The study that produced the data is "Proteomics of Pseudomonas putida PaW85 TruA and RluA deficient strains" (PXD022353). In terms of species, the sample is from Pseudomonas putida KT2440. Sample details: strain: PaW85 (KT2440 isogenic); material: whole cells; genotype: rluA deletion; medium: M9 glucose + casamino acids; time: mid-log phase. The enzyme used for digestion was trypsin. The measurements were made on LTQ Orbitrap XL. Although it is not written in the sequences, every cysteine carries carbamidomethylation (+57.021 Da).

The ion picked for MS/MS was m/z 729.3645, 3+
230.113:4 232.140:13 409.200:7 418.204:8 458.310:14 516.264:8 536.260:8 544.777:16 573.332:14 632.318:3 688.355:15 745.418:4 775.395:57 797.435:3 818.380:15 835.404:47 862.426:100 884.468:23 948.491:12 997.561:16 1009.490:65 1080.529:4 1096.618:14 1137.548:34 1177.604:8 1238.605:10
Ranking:
  QAQHALGEITGAFSSDDLLGR - very strong
Modifications: none; Molecular formula: C93H148N28O33; Theoretical neutral mass: 2185.0764 Da; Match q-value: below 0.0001; From protein: tRNA modification GTPase MnmE (mnmE, P0A175); Taxon: Pseudomonas putida
Fragment assignments: {"int. TGA": 230.113, "y2": 232.140, "b8-H2O²⁺": 409.200, "b8²⁺": 418.204, "y4": 458.310, "b10-H2O²⁺": 516.264, "b5": 536.260, "b11-H2O²⁺": 544.777, "y5": 573.332, "b6-NH3": 632.318, "y6": 688.355, "y7": 775.395, "b8-NH3": 818.380, "b8": 835.404, "y8": 862.426, "b9": 948.491, "y9": 1009.490, "y10": 1080.529, "y11": 1137.548, "b12": 1177.604, "y12": 1238.605}